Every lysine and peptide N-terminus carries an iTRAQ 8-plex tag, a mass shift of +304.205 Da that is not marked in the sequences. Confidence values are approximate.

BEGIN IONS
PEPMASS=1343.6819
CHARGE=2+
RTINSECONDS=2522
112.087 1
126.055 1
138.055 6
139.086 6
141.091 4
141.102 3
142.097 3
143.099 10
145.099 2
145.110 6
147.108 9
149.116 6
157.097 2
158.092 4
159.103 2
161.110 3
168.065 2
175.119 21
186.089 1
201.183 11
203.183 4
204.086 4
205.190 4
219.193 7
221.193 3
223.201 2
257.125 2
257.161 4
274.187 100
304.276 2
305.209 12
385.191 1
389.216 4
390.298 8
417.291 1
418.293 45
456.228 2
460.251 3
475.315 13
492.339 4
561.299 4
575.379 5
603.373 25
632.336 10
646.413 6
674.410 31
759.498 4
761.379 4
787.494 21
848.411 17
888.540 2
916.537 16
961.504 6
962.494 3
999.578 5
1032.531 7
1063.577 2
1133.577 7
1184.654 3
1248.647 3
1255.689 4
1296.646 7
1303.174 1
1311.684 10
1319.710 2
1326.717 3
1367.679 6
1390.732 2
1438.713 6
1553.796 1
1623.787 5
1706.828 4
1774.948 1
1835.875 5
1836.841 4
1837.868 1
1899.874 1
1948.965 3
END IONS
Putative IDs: {"LGQAIEM[Oxidation]GQAAYTAISEATADVR": "99%"}
Chemical formula: C107[13C]7H188N31[15N]O40S; Monoisotopic mass: 2685.3586 Da; Error: -3.5 ppm; Explained intensity: 75%; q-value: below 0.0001; From protein: Apolipoprotein A-I-1-like (A0A3Q1F658); Residues: 65-87; Protein's organism: Acanthochromis polyacanthus
Identified fragments: 274.187 y2; 418.293 b1; 674.410 b4; 603.373 b3; 787.494 b5; 175.119 y1; 848.411 y8; 916.537 b6; 475.315 b2; 1311.684 prec-CH4SO(2+); 632.336 y6; 390.298 a1; 1133.577 y11; 1032.531 y10; 1296.646 y12; 1367.679 y13; 1438.713 y14; 961.504 y9; 1623.787 y16; 999.578 b7-CH4SO; 1835.875 y18-CH4SO; 575.379 a3; 561.299 y5; 389.216 y3; 1706.828 y17-CH4SO; 759.498 a5; 1255.689 b10-CH4SO; 761.379 y7; 257.161 y2-NH3; 158.092 y1-NH3; 1248.647 b9; 1184.654 b9-CH4SO; 460.251 y4; 1948.965 y19-CH4SO; 1390.732 b11; 257.125 int GQA; 1063.577 b7; 888.540 a6; 112.087 R-NH3 immonium; 186.089 int GQ; 1553.796 b12; 1899.874 y18

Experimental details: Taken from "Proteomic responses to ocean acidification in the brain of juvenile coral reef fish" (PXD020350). Source species: Acanthochromis polyacanthus. The sample: material: whole brain; time: juvenile, 5 weeks old; extract: protein, tryptic peptides, SCX fractionated; mixed channels: control and elevated CO2 (short-term, long-term, inter-generational) for sensitive and tolerant parental phenotypes. The proteins underwent trypsin digestion. The instrument used was Q Exactive HF.